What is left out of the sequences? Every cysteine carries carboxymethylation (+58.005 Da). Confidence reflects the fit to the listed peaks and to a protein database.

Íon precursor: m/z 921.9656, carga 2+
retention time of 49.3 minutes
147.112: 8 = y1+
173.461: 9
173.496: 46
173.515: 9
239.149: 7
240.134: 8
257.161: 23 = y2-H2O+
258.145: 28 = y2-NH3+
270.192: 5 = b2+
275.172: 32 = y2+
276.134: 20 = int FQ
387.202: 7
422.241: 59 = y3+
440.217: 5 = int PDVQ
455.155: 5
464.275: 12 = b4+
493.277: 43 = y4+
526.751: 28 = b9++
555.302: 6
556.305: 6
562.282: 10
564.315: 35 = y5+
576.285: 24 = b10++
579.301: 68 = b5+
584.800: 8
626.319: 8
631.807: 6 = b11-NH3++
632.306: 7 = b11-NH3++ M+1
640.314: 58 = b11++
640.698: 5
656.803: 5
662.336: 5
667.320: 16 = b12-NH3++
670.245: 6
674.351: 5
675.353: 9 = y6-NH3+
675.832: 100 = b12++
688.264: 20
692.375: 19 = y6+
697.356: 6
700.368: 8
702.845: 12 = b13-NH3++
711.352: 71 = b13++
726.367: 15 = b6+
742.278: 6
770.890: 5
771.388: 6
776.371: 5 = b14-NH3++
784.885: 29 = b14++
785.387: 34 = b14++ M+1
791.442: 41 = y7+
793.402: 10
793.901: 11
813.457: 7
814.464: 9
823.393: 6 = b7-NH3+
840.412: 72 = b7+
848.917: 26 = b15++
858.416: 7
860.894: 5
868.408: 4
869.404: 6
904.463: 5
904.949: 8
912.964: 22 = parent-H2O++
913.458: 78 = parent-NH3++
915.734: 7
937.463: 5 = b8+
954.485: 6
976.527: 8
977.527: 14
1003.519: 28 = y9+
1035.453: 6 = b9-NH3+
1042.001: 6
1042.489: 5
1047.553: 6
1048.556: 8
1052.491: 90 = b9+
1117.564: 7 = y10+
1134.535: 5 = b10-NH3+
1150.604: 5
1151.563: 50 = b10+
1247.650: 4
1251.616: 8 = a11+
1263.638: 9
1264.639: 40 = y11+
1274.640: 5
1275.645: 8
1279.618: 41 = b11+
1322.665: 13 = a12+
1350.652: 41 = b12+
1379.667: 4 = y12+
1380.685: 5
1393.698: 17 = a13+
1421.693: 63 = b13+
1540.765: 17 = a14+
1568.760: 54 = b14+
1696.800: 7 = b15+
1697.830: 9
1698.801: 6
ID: RLGHDFNPDVQAAFQK, probability 99%
Monoisotopic mass: 1841.9173 Da
Precursor mass error: -0.3 ppm
Intensity explained: 80%
Bonds covered: 13 of 15
Observed mass: 1841.917 Da

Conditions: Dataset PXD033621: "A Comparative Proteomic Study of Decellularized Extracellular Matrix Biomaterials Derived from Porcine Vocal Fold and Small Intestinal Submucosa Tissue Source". Sample from Sus scrofa. The sample: material: vocal fold; treatment: native (not decellularized). Protease used: trypsin. Spectra from Orbitrap Fusion.